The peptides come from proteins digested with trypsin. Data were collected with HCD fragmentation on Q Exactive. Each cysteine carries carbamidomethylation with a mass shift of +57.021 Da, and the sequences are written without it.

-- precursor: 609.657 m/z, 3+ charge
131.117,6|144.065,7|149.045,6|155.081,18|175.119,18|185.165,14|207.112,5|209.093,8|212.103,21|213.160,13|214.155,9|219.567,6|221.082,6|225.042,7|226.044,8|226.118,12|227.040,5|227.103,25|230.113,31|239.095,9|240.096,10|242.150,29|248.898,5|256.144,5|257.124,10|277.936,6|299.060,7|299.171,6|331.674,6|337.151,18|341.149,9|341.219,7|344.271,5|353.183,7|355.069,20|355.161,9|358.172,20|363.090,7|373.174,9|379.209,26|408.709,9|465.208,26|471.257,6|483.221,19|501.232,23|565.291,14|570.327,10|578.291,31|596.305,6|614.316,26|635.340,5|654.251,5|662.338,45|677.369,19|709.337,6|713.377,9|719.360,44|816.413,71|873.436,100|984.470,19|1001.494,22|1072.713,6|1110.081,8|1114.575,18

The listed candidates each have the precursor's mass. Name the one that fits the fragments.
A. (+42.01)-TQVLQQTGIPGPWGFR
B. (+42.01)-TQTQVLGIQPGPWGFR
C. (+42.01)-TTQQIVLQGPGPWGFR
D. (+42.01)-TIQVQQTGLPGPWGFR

Answer: C
b and y ions matched in the spectrum: 9 for A, 13 for B, 16 for C and 9 for D.

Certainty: 99%
Assignments: 144.07 is b1, 155.08 is internal-GP, 175.12 is y1, 185.17 is internal-IV-CO, 212.10 is internal-GPG, 213.16 is internal-IV, 214.16 is internal-QI-CO, 227.10 is b2-H2O, 230.11 is internal-TQ, 242.15 is internal-QI, 257.12 is internal-QQ, 299.17 is internal-LQG, 331.67 is y5 2+, 341.22 is internal-QIV, 355.16 is b3-H2O, 358.17 is internal-TQQ, 373.17 is b3, 379.21 is y3, 408.71 is y7 2+, 471.26 is internal-TQQI, 483.22 is b4-H2O, 501.23 is b4, 565.29 is y4, 596.31 is b5-H2O, 614.32 is b5, 662.34 is y5, 713.38 is b6, 719.36 is y6, 816.41 is y7, 873.44 is y8, 984.47 is y9-NH3, 1001.49 is y9, 1114.58 is y10